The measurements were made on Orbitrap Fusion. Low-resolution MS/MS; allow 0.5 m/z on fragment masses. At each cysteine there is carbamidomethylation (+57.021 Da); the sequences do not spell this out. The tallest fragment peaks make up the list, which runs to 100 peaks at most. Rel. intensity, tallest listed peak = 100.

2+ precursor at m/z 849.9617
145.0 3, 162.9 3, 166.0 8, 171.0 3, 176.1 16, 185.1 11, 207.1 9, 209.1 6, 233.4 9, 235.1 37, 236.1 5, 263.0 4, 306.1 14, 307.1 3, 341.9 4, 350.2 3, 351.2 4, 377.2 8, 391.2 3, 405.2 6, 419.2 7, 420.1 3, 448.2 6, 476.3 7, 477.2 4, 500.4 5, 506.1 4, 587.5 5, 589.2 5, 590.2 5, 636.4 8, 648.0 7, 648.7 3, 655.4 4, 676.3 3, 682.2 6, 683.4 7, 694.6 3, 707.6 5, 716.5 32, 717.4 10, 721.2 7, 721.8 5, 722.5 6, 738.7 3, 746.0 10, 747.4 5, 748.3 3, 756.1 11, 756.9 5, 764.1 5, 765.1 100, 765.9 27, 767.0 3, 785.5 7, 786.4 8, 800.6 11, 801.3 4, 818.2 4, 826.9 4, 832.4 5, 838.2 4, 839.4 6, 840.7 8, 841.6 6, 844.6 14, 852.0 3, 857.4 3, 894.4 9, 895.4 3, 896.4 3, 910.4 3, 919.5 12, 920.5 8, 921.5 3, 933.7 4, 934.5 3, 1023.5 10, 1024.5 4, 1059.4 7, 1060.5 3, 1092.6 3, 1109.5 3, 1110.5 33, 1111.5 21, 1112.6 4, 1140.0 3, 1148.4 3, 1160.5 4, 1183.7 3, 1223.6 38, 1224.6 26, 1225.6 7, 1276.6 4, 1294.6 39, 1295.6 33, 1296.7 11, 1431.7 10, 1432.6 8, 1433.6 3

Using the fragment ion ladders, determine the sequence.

The precursor at m/z 849.9617 with charge 2+ has a neutral mass of 1697.909 Da.

We read the y series from the C-terminus, starting from water plus a proton (19.018):
y ion 185.1: +166.1 = a gap of unknown composition
y ion 500.4: +315.3 = a gap (could be E + W, in either order)
y ion 636.4: +136.0 = a gap of unknown composition
y ion 894.4: +258.0 = maybe E + E
y ion 1023.5: +129.1 = E
y ion 1110.5: +87.0 = S
y ion 1223.6: +113.1 = L/I
y ion 1294.6: +71.0 = A
y ion 1431.7: +137.1 = H
MH+ - last y ion: 267.2 = a gap of unknown composition

b-ion series, N-terminus onward, starting at 1.007 (a proton):
b2 171.0: +170.0 = a gap (could be A + V, or G + L/I, in either order)
b4 405.2: +234.2 = a gap (could be A + Y, or F + S, or H + P, or M(+15.99) + S, in either order)
b5 476.3: +71.1 = A
b6 589.2: +112.9 = L/I
b7 676.3: +87.1 = S

Joining the ladders at b 171.0 and y 1431.7: 97.2 = P

That gives <gap 170.0>PHALSE<gap 258.0><gap 136.0><gap 315.3><gap 166.1>; these steps do not settle the rest. L stands for leucine or isoleucine, which have the same mass.

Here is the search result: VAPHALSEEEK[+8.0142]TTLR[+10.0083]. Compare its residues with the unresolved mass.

VA weighs 170.106, for the gap of 170.0.
EE weighs 258.085, for the gap of 258.0.
K[+8.0142] weighs 136.109, for the gap of 136.0.
TTL weighs 315.179, for the gap of 315.3.
R[+10.0083] weighs 166.109, for the gap of 166.1.
Whole peptide: calculated 1697.907 Da, measured 1697.909.

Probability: 0.99
Fragment assignments: 765.1: y13++, 1294.6: y11+, 1223.6: y10+, 1110.5: y9+, 1295.6: y11+ 13C, 716.5: y12++, 1224.6: y10+ 13C, 1111.5: y9+ 13C, 185.1: y1+, 756.1: y13-H2O++, 800.6: y14++, 1023.5: y8+, 1431.7: y12+, 894.4: y7+, 636.4: y5+, 377.2: a4+, 1432.6: y12+ 13C, 476.3: b5+, 405.2: b4+, 448.2: a5+, 747.4: y6-H2O+, 500.4: y4+, 589.2: b6+, 1024.5: y8+ 13C, 1276.6: y11-H2O+, 171.0: b2+, 895.4: y7+ 13C, 676.3: b7+